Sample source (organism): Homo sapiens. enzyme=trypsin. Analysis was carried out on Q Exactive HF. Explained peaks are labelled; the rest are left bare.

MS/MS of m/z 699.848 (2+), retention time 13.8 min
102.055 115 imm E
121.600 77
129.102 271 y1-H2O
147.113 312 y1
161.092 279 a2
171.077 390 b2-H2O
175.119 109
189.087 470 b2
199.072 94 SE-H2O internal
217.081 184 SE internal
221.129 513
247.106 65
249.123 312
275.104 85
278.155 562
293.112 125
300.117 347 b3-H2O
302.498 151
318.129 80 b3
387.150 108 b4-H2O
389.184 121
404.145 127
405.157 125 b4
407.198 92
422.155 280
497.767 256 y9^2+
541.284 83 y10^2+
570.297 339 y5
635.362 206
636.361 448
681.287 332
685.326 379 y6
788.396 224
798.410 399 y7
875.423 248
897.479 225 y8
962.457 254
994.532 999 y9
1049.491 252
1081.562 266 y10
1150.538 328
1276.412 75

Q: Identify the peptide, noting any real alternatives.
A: TSESPVIDHQGTK
Estimated confidence: near certain
Other contenders: none

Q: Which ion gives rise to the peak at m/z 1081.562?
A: Assignment for m/z 1081.562: y10, i.e. the last 10 residues (SPVIDHQGTK), charge 1+.

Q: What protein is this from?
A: Complement C5 (C5, P01031), residues 867 to 879.

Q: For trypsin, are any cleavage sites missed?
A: No missed cleavages.

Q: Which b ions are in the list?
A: b2, b3 and b4.